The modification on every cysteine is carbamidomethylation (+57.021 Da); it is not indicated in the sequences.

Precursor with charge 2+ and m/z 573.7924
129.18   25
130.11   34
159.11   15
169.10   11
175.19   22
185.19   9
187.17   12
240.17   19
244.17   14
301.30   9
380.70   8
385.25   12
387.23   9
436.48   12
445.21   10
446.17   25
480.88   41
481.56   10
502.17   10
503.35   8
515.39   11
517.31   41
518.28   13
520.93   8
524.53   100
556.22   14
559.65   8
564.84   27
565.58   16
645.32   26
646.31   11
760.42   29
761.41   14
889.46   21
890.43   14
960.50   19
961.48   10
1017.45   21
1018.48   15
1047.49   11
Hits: {"VSAEDKAAAER": "almost certain, 99%"}
Modified residues: none
Chemical formula: C46H79N15O19
Monoisotopic mass: 1145.5677 Da
Matched intensity: 71%
Backbone bonds with an ion: 8 of 10
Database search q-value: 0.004
Measured neutral mass: 1145.570 Da
Order taken from the database: A8-E10
Peak assignments: 524.53 (y10^2), 480.88 (y9^2), 517.31 (y5), 760.42 (y7), 564.84 (p-18^2), 645.32 (y6), 446.17 (y4), 175.19 (y1), 889.46 (y8), 960.50 (y9), 240.17 (b3-18), 159.11 (a2), 890.43 (y8+i), 761.41 (y7+i), 518.28 (y5+i), 187.17 (b2), 646.31 (y6+i), 169.10 (b2-18), 1047.49 (y10), 515.39 (y10-18^2), 961.48 (y9+i), 502.17 (b5), 445.21 (y8^2), 387.23 (b4), 380.70 (y7^2)

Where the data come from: Source species: Sus scrofa domesticus. Digestion enzyme: trypsin. Peptide fragmentation: HCD. Fragments were measured at unit resolution, so match them within 0.5 m/z.